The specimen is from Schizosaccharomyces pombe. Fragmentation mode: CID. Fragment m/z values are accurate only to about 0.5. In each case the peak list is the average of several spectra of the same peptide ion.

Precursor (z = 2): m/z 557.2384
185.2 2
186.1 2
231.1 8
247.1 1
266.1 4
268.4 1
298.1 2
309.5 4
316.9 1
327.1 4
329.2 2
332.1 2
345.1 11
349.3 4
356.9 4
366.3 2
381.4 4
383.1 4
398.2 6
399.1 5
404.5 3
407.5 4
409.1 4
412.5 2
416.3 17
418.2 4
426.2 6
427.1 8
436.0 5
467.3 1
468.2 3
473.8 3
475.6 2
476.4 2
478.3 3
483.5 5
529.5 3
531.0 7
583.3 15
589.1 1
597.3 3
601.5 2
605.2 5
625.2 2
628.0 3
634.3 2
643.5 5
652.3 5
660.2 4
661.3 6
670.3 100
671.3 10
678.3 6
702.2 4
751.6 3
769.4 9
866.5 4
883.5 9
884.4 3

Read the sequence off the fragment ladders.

The 2+ precursor ion, m/z 557.2384, has neutral mass 1112.462 Da.

Reading the y ions from the C-terminus, with water plus a proton (19.018) as the start:
y ion 349.3: +330.3 = residues left unassigned
y ion 583.3: +234.0 = residues left unassigned
y ion 670.3: +87.0 = S
y ion 769.4: +99.1 = V
y ion 883.5: +114.1 = N
Intact peptide (MH+) less the final y ion: 230.0 = tentatively D + D, or E + T, or M + V, order unknown

Beginning at a proton (1.007), read the b ions from the N-terminus:
b2 231.1: +230.1 = tentatively D + D, or E + T, or M + V, order unknown
b3 345.1: +114.0 = N
b ion 678.3: +333.2 = tentatively F + W, or M(+15.99) + W, order unknown

From b 678.3, y 583.3 and the neutral mass: 147.1 = F
From b 678.3, y 349.3 and the neutral mass: 86.9 = S

Reading, N- to C-terminus: {230.1}NVSFS{330.3} (unresolved stretches are given as masses).

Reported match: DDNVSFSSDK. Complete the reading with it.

- DD: calculated 230.054, observed 230.1
- SDK: calculated 330.154, observed 330.3
Calculated mass 1112.462 Da; observed 1112.462 Da.

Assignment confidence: 99%
Explained peaks:
231.1: b2
327.1: b3-H2O
345.1: b3
349.3: y3
416.3: a4
418.2: y4-H2O
426.2: b4-H2O
427.1: b4-NH3
583.3: y5
652.3: y6-H2O
660.2: b6-H2O
661.3: b6-NH3
670.3: y6
671.3: y6 isotope
678.3: b6
769.4: y7
866.5: y8-NH3
883.5: y8
884.4: y8 isotope